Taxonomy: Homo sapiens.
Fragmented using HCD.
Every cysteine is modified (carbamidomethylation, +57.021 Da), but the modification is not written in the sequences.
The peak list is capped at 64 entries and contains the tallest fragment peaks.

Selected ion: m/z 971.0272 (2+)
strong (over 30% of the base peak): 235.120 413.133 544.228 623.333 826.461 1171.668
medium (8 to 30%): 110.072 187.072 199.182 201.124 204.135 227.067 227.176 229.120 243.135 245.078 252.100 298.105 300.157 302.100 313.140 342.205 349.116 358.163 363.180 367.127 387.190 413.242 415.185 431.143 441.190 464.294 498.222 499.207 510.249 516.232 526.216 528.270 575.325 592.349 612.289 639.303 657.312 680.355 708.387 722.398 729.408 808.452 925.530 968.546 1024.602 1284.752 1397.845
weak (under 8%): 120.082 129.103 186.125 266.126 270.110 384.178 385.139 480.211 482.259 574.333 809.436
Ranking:
- EDADILIFVVPHQFIGK	near certain, 99%
Modified residues: none; Share of listed intensity explained: 76%; Organism: Homo sapiens; Residues whose order the peaks leave open: E1-D2, A3-D4, Q13-I15, G16-K17
Annotation: 204.135: y2, 592.349: y5, 729.408: y6, 826.461: y7, 925.530: y8, 1024.602: y9, 1171.668: y10, 1284.752: y11, 1397.845: y12, 245.078: b2, 431.143: b4, 544.228: b5, 657.312: b6, 129.103: y1-H2O, 186.125: y2-H2O, 575.325: y5-NH3, 809.436: y7-NH3, 227.067: b2-H2O, 298.105: b3-H2O, 413.133: b4-H2O, 526.216: b5-H2O, 639.303: b6-H2O, 516.232: a5, 187.072: DA internal, 199.182: IL-CO internal, 201.124: DI-CO internal, 227.176: IL internal, 229.120: DI internal, 235.120: PH internal, 266.126: HQ internal, 300.157: ADI internal, 302.100: DAD internal, 342.205: DIL internal, 363.180: PHQ internal, 413.242: ADIL internal, 415.185: DADI internal, 510.249: PHQF internal, 623.333: PHQFI internal, 680.355: PHQFIG internal, 110.072: imm(H), 120.082: imm(F)